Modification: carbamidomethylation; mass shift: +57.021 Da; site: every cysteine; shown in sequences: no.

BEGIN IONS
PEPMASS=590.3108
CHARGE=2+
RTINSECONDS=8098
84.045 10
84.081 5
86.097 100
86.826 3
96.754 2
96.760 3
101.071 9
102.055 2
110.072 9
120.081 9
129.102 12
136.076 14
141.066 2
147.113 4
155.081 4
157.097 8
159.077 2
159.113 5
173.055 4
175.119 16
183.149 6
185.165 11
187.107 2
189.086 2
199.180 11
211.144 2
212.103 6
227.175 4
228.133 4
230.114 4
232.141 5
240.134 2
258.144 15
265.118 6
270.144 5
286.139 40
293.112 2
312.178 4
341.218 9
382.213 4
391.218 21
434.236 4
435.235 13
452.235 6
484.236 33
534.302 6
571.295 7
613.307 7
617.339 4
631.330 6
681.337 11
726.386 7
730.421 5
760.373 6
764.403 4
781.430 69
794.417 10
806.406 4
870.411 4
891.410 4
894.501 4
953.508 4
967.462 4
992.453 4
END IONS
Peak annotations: 175.119 -> y1 +R | 435.235 -> y3 +PY | 534.302 -> y4 +V | 681.337 -> y5 +M[+15.9949] | 794.417 -> y6 +I | 157.097 -> b2 +VG | 258.144 -> b3 +T | 617.339 -> y5-CH4SO | 730.421 -> y6-CH4SO | 240.134 -> b3-H2O | 129.102 -> a2 | 84.045 -> immonium Q-NH3 | 86.097 -> immonium L/I | 101.071 -> immonium Q | 136.076 -> immonium Y
Ranking:
#1 VGTQIM[+15.9949]VPYR (99%)
Share of listed intensity explained: 38% | Backbone bonds with an ion: 7 of 9 | Measured neutral mass: 1178.607 Da

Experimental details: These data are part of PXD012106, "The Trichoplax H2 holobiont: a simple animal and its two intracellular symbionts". Sample species: Trichoplax sp. H2. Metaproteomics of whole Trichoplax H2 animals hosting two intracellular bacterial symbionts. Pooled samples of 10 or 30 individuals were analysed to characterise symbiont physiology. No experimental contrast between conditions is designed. Experimental condition: material: whole animals. Protein cleavage by trypsin. The mass spectrometer used was Q Exactive, with HCD as the fragmentation method.